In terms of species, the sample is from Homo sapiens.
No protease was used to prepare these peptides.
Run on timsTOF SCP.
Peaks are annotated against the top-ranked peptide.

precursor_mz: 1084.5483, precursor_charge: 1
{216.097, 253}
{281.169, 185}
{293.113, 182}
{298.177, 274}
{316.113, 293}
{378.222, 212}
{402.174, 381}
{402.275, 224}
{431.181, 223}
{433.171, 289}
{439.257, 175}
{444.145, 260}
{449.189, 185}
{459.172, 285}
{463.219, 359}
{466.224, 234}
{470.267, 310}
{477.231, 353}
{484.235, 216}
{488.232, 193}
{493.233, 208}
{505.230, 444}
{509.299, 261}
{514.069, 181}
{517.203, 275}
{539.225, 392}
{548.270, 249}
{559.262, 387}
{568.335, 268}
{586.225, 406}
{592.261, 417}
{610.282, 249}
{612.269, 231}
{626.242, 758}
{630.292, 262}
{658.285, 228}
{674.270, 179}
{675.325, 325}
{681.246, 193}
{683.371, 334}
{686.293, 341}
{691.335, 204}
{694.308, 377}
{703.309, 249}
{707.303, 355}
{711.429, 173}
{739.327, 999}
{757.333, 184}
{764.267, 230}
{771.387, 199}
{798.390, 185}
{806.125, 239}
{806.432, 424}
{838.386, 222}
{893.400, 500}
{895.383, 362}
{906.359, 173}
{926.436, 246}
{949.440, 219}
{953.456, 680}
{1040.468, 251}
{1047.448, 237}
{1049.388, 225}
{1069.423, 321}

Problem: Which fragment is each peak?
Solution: 568.335 y5, 683.371 y6 +D, 216.097 b2 +SQ, 402.174 b3 +W, 517.203 b4 +D, 703.309 b6 +SV, 953.456 b8 +LH, 586.225 b5-H2O, 686.293 b6-NH3, 798.390 b7-H2O

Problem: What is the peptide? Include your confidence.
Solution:
1. SQWDSVLHI	almost certain